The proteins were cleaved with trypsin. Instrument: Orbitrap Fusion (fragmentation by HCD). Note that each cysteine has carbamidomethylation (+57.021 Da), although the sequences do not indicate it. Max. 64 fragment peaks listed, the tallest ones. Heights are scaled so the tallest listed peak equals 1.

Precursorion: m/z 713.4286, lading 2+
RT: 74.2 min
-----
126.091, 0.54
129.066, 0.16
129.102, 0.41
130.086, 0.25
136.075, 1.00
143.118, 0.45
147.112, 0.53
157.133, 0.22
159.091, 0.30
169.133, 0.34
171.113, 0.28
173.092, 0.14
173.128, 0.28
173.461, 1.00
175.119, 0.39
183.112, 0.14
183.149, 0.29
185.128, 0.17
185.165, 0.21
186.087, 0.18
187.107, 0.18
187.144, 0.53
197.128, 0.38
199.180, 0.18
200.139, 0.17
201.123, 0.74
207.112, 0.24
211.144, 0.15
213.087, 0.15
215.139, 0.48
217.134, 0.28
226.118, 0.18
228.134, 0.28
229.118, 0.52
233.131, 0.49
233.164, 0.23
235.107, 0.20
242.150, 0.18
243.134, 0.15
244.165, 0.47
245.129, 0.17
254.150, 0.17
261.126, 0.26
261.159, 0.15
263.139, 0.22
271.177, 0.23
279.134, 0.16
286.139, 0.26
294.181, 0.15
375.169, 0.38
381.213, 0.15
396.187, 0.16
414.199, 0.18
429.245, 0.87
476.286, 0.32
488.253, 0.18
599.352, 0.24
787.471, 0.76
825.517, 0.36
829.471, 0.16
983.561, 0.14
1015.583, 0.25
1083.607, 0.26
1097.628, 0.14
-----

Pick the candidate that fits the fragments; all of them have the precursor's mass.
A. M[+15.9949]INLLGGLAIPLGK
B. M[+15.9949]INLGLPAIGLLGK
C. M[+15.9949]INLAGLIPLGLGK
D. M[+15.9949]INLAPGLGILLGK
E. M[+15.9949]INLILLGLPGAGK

Pick E, M[+15.9949]INLILLGLPGAGK. Series b and y, matched ions: 5 for A, 4 for B, 4 for C, 4 for D and 7 for E.

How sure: very strong, 99%
Ion assignments: 147.112 y1+ | 429.245 y5+ | 599.352 y7+ | 825.517 y9+ | 261.126 b2+ | 375.169 b3+ | 488.253 b4+ | 129.102 y1-H2O+ | 130.086 y1-NH3+ | 187.107 y2-NH3+ | 197.128 b2-CH4SO+ | 233.131 a2+